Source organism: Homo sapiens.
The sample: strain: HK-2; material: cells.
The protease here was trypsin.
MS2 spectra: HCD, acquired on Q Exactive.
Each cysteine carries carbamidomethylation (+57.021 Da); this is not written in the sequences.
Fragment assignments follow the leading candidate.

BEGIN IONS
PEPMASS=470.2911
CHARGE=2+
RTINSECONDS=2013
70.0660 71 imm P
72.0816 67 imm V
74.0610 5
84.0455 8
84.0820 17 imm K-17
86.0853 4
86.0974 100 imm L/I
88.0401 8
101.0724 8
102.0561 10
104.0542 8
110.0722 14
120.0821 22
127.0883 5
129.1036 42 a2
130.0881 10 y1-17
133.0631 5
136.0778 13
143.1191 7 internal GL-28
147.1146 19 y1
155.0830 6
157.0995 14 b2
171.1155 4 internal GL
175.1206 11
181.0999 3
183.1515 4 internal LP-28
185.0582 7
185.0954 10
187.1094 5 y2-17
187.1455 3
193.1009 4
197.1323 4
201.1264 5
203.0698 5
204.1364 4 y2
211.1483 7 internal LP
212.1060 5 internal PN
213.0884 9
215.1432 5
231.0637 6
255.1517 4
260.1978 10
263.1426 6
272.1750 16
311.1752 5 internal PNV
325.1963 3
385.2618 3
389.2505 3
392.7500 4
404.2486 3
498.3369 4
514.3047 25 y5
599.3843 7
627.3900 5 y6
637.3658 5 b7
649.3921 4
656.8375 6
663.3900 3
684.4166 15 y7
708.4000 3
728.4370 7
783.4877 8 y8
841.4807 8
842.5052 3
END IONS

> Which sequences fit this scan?
GVVGLPNVGK - near certain